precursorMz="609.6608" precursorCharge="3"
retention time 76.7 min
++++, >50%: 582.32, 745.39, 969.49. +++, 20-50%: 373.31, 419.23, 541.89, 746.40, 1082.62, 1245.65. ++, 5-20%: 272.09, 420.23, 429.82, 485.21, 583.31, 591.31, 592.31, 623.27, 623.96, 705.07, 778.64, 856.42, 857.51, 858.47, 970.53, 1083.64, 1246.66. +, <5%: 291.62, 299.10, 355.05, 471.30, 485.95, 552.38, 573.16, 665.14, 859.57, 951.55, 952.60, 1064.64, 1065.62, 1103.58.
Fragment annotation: 419.23 y3 +FPR | 582.32 y4 +Y | 291.62 y4^2 | 745.39 y5 +Y | 373.31 y5^2 | 858.47 y6 +L | 429.82 y6^2 | 665.14 y10^2 | 856.42 b8 | 969.49 b9 +L | 485.21 b9^2 | 1082.62 b10 +L | 541.89 b10^2 | 1245.65 b11 +Y | 623.27 b11^2 | 705.07 b12^2 +Y | 951.55 b9-H2O | 1064.64 b10-H2O | 471.30 a5 | 272.09 y2 or b3 | 778.64 y12^2 or b13^2 | 420.23 y3 iso1 | 583.31 y4 iso1 | 746.40 y5 iso1 | 857.51 b8 iso1 | 859.57 y6 iso1 | 970.53 b9 iso1 | 1065.62 b10-H2O iso1 | 1083.64 b10 iso1 | 1246.66 b11 iso1
Proposed peptides:
* TGINLLEDLLYYFPR (high)
Modified residues: none
Elemental formula: C87H131N19O24
Precursor mass error: -0.5 ppm
Matched intensity: 92%
Bonds covered: 6 of 14
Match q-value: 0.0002
Measured neutral mass: 1825.961 Da

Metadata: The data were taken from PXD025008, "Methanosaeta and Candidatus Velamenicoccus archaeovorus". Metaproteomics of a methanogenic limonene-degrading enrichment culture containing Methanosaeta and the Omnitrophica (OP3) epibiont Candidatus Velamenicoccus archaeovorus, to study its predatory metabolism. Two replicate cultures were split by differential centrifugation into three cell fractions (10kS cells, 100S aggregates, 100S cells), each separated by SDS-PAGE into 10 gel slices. Sample details: run type: fraction series; organism: Methanosaeta and Candidatus Velamenicoccus archaeovorus (enrichment culture); material: cells; medium: methanogenic medium with limonene as carbon source; extract: 10 000 S pellet (10kS cells); fraction: gel slice 04. Proteins were cut into peptides with trypsin. Acquisition details: instrument LTQ Orbitrap Velos, fragmentation CID. Fragment masses are of low resolution, good to about 0.5 m/z.